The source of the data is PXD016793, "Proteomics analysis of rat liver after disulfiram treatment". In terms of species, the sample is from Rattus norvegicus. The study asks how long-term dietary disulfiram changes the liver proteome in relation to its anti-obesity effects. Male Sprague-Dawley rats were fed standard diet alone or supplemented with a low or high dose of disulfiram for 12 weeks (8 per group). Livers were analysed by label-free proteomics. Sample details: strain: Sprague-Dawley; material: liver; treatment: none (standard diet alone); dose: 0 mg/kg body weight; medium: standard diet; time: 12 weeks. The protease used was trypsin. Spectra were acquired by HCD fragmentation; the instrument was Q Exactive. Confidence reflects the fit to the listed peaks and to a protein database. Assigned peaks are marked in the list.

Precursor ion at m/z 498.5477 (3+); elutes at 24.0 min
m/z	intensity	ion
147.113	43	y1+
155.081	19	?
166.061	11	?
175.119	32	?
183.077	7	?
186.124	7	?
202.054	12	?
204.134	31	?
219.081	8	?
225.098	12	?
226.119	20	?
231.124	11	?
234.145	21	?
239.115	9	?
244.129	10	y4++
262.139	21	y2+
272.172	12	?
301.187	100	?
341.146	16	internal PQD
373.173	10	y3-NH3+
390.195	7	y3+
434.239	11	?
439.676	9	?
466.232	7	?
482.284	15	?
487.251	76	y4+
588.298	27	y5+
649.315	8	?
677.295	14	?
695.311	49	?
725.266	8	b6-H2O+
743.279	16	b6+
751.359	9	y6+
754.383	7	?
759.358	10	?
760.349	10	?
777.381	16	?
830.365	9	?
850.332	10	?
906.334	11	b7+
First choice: KHC(+57.02)DDSYTPQDK
Estimated probability: 99%
Alternative assignments: none in contention
Formula: C61H92N18O24S; Precursor error: -2.7 ppm; Bonds covered: 6 of 11; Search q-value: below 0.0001; Taxon: Rattus norvegicus; Measured neutral mass: 1492.621 Da; Stretches of unproven order: K1-S6